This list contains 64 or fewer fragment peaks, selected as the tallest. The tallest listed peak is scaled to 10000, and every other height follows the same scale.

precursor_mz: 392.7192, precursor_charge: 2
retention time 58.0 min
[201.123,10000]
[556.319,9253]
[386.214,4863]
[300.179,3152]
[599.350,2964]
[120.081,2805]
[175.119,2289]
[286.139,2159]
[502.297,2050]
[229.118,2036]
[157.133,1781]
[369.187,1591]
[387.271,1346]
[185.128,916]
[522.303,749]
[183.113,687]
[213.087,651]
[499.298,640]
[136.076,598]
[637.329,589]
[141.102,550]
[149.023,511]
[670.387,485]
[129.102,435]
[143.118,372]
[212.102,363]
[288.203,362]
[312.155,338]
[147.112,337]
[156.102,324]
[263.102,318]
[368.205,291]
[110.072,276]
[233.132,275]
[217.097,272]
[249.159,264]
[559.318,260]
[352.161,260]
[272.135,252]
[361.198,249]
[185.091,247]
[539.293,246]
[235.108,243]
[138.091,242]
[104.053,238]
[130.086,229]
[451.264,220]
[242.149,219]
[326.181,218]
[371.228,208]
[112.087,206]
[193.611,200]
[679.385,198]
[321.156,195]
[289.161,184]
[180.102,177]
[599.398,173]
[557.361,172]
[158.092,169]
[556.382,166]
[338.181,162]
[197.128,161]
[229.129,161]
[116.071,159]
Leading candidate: DLGLPNR, probability 99%
Formula: C33H57N11O11
Share of listed intensity explained: 55%
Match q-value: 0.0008
Protein: Isocitrate dehydrogenase [NADP], mitochondrial (IDH2, P48735)
Position in protein: 83-89
Taxon: Homo sapiens
Residues whose order the peaks leave open: D1-L2
Peak assignments:
[201.123,10000] a2
[556.319,9253] y5
[386.214,4863] y3
[300.179,3152] ?
[599.350,2964] ?
[120.081,2805] ?
[175.119,2289] y1
[286.139,2159] b3
[502.297,2050] ?
[229.118,2036] b2
[157.133,1781] ?
[369.187,1591] y3-NH3
[387.271,1346] ?
[185.128,916] ?
[522.303,749] ?
[183.113,687] ?
[213.087,651] ?
[499.298,640] y4
[136.076,598] ?
[637.329,589] ?
[141.102,550] ?
[149.023,511] ?
[670.387,485] ?
[129.102,435] ?
[143.118,372] ?
[212.102,363] PN internal
[288.203,362] ?
[312.155,338] ?
[147.112,337] ?
[156.102,324] ?
[263.102,318] ?
[368.205,291] y3-H2O
[110.072,276] ?
[233.132,275] ?
[217.097,272] ?
[249.159,264] ?
[559.318,260] ?
[352.161,260] ?
[272.135,252] y2-NH3
[361.198,249] ?
[185.091,247] ?
[539.293,246] y5-NH3
[235.108,243] ?
[138.091,242] ?
[104.053,238] ?
[130.086,229] ?
[451.264,220] ?
[242.149,219] ?
[326.181,218] ?
[371.228,208] ?
[112.087,206] imm(R-NH3)
[193.611,200] ?
[679.385,198] ?
[321.156,195] ?
[289.161,184] y2
[180.102,177] ?
[599.398,173] ?
[557.361,172] ?
[158.092,169] y1-NH3
[556.382,166] ?
[338.181,162] ?
[197.128,161] ?
[229.129,161] ?
[116.071,159] ?

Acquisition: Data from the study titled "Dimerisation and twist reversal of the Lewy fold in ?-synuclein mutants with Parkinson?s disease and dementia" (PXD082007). organism=Homo sapiens. Recorded for this sample: material: brain; extract: sarkosyl-insoluble fraction; clinical group: Parkinson's disease; method: label-free LC-MS/MS, Q Exactive Plus. The proteins underwent trypsin digestion. Fragmentation technique: HCD.